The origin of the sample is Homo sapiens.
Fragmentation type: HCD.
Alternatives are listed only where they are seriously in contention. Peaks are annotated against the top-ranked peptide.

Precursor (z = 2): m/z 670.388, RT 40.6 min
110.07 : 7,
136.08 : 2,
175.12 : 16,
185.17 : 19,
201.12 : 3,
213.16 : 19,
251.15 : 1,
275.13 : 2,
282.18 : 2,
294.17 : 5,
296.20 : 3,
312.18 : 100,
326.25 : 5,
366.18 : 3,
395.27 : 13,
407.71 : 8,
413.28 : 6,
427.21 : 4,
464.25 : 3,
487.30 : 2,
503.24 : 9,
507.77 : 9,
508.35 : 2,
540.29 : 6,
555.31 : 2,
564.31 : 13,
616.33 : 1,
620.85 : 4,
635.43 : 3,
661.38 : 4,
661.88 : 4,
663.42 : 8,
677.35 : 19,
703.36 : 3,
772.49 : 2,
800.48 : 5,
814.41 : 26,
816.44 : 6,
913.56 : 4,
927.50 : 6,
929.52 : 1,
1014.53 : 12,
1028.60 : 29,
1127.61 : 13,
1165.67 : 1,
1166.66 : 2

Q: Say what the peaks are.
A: 175.12 y1, 312.18 y2, 427.21 y3, 540.29 y4, 677.35 y5, 814.41 y6, 407.71 y6^2, 927.50 y7, 464.25 y7^2, 1014.53 y8, 507.77 y8^2, 1127.61 y9, 564.31 y9^2, 620.85 y10^2, 213.16 b2, 326.25 b3, 413.28 b4, 663.42 b6, 800.48 b7, 913.56 b8, 1028.60 b9, 294.17 y2-H2O, 555.31 y9-H2O^2, 395.27 b4-H2O, 508.35 b5-H2O, 185.17 a2, 635.43 a6, 772.49 a7, 661.38 parent-H2O^2, 201.12 LS internal, 251.15 IH internal, 275.13 HH internal, 366.18 HLD internal, 503.24 HHLD internal, 110.07 imm(H), 661.88 parent-H2O^2 isotope

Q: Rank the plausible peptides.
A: VILSIHHLDHR
ID confidence: very high, 99%

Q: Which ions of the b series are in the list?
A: b2, b3, b4, b6, b7, b8 and b9.

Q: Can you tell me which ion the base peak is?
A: For m/z 312.18, the assignment is y2: the last 2 residues (HR), charge 1+.

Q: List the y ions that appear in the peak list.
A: y1, y2, y3, y4, y5, y6, y7, y8, y9 and y10.

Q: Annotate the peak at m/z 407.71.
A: The identity of the m/z 407.71 peak is y6^2: the last 6 residues (HHLDHR), charge 2+.